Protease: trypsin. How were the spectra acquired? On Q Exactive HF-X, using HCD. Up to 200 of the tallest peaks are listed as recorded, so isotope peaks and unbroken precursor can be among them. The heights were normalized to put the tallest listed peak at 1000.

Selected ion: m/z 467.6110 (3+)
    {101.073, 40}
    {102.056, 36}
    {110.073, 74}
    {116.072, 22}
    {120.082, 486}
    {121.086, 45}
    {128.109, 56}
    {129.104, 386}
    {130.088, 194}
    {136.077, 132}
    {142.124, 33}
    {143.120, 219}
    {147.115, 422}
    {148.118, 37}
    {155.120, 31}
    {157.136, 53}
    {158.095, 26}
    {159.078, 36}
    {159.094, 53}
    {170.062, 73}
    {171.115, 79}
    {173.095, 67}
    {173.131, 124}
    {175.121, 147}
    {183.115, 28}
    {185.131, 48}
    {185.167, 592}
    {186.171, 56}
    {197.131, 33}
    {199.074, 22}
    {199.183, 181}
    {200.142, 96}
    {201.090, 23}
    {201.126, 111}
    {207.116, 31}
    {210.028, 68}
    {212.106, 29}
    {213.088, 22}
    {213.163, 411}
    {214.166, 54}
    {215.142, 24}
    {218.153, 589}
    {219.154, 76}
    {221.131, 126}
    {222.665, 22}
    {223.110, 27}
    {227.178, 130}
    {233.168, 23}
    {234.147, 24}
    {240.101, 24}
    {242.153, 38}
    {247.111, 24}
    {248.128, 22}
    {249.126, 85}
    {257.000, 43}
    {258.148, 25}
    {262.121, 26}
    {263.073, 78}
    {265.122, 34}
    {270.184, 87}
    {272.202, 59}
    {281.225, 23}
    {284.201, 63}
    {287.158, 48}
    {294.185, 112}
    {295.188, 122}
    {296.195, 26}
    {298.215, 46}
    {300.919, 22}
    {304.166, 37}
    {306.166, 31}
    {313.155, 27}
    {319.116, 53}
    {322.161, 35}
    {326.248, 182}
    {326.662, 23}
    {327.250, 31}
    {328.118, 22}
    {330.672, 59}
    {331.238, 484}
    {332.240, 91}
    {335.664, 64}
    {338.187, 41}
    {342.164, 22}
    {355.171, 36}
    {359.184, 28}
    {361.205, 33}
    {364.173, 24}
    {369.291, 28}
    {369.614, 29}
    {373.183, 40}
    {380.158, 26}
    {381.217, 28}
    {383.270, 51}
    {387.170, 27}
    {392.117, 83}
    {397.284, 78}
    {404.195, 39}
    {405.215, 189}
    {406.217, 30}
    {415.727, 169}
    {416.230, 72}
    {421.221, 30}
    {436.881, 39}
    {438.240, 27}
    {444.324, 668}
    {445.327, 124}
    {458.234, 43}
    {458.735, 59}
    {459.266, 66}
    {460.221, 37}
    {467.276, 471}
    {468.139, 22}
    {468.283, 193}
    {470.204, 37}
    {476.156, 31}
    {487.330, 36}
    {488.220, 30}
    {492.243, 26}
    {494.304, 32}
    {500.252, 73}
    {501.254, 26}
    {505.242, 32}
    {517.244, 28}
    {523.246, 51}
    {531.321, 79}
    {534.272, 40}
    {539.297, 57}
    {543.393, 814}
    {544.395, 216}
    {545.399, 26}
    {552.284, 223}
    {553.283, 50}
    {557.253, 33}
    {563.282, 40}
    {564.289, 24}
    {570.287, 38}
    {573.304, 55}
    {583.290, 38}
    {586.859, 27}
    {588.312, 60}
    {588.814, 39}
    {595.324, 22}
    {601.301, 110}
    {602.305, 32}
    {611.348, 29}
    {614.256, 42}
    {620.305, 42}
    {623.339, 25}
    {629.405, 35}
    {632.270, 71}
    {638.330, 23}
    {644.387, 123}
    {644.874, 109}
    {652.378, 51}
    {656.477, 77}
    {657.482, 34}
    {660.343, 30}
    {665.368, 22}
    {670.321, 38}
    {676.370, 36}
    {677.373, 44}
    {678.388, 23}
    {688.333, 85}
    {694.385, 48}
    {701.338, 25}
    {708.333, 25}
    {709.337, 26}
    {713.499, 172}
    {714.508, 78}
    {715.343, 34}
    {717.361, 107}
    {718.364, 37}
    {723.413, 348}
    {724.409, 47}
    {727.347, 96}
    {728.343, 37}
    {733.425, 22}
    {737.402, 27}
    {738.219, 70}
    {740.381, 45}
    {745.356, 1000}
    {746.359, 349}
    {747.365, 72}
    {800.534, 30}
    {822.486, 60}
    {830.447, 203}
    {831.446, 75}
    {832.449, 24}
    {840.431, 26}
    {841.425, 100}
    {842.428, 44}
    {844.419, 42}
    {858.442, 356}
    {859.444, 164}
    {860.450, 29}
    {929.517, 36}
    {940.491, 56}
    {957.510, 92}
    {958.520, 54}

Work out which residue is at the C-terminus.
Lysine (K).

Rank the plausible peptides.
LDRDTSGIVLLAK (high, 90%)

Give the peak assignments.
y1+ 147.115, y2+ 218.153, y3+ 331.238, y4+ 444.324, y4++ 222.665, y5+ 543.393, y5++ 272.202, y6+ 656.477, y7+ 713.499, y8+ 800.534, y11++ 586.859, b4+ 500.252, b5+ 601.301, b6+ 688.333, b7+ 745.356, b7++ 373.183, b8+ 858.442, b9+ 957.510, y1-H2O+ 129.104, y1-NH3+ 130.088, y2-H2O+ 200.142, b5-H2O+ 583.290, b6-H2O+ 670.321, b6-H2O++ 335.664, b7-H2O+ 727.347, b7-H2O++ 364.173, b8-H2O+ 840.431, b9-NH3+ 940.491, a2+ 201.126, a5+ 573.304, a6+ 660.343, a7+ 717.361, a8+ 830.447, a9+ 929.517, internal GI-CO 143.120, internal LA-CO 157.136, internal GI 171.115, internal LA 185.131, internal LL-CO 199.183, internal LL 227.178, internal SGI 258.148, internal GIV 270.184, internal LLA 298.215, internal IVL 326.248, internal GIVL 383.270, internal RDTS 460.221, y1+ M+1 148.118, y2+ M+1 219.154, internal IVL M+1 327.250, y3+ M+1 332.240, y4+ M+1 445.327, b4+ M+1 501.254, y5+ M+1 544.395, y5+ M+2 545.399, b5+ M+1 602.305, y6+ M+1 657.482, y7+ M+1 714.508, a7+ M+1 718.364, b7-H2O+ M+1 728.343, b7+ M+1 746.359, b7+ M+2 747.365, a8+ M+1 831.446, a8+ M+2 832.449, b8+ M+1 859.444, b8+ M+2 860.450, b9+ M+1 958.520
Likely co-fragmented peptide: IVALTGSFK/2 at m/z 468.29, with b2+ 213.163, b3+ 284.201, y2+ 294.185, y3+ 381.217, b4+ 397.284, y4+ 438.240, y6+ 652.378, y7+ 723.413, y8+ 822.486